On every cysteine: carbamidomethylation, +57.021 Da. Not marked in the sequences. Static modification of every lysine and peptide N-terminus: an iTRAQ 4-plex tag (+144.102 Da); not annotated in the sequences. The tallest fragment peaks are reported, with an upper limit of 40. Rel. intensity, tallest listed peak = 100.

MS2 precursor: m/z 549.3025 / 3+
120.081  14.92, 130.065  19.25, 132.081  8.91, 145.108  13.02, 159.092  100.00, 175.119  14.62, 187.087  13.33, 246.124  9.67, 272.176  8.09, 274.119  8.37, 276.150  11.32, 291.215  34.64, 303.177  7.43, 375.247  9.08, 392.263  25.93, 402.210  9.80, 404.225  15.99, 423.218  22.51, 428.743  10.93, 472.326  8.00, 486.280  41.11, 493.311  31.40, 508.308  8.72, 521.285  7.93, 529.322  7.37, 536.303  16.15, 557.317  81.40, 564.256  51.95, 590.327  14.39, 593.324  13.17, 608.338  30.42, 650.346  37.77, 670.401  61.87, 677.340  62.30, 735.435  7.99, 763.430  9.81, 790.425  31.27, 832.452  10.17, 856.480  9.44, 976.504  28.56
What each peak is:
m/z 145.108: tag ion
m/z 159.092: imm. W
m/z 175.119: y1
m/z 274.119: y5-NH3²⁺
m/z 303.177: y3
m/z 404.225: y4
m/z 486.280: b3
m/z 529.322: a4
m/z 557.317: b4
m/z 564.256: y5
m/z 670.401: b5
m/z 677.340: y6
m/z 790.425: y7
m/z 856.480: b6
m/z 976.504: y8
Leading candidate: VNQAIWLLCTGAR
Probability: 99%
Modifications: only the fixed ones | Elemental formula: C70[13C]3H120N21[15N]O19S | Explained intensity: 58% | Bond coverage: 9 of 12 | Species: Mus musculus | Order not fixed by the main ion series: V1-Q3, G11-A12

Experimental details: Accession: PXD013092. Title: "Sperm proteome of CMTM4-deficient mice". Species sampled: Mus musculus. The sample: material: sperm; itraq mix: Cmtm4 knockout and wild type. Enzymatic digestion was performed using trypsin. These spectra were measured on Q Exactive.